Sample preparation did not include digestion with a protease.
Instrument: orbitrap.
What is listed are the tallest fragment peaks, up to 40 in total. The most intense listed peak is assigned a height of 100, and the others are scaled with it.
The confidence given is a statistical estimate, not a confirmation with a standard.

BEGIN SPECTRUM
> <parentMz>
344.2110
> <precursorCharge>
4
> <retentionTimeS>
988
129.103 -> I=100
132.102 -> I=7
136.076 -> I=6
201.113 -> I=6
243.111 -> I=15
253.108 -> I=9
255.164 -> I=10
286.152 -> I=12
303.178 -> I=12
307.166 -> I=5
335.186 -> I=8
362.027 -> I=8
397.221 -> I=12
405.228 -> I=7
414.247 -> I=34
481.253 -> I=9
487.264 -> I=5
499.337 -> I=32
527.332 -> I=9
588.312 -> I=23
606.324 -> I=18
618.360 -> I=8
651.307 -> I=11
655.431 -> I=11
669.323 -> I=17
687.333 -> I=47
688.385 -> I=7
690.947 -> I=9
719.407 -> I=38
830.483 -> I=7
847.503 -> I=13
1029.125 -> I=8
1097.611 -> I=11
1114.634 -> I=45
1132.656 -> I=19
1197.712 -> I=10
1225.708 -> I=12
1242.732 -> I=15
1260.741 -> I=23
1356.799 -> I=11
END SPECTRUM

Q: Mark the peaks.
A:
132.102,y1
255.164,b4-18^2
286.152,b2
397.221,b3-17
414.247,b3
487.264,int SRDK
499.337,a4
527.332,b4
618.360,y5
655.431,b5
719.407,y6
830.483,y7-17
847.503,y7
1097.611,b9-17
1114.634,b9
1225.708,b10-17
1242.732,b10

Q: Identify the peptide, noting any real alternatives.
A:
1. REKLKTSRDKL	0.99

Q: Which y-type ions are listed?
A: y1, y5, y6 and y7.

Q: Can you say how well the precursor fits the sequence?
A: The calculated m/z is 344.2110, so the error is -0.1 ppm.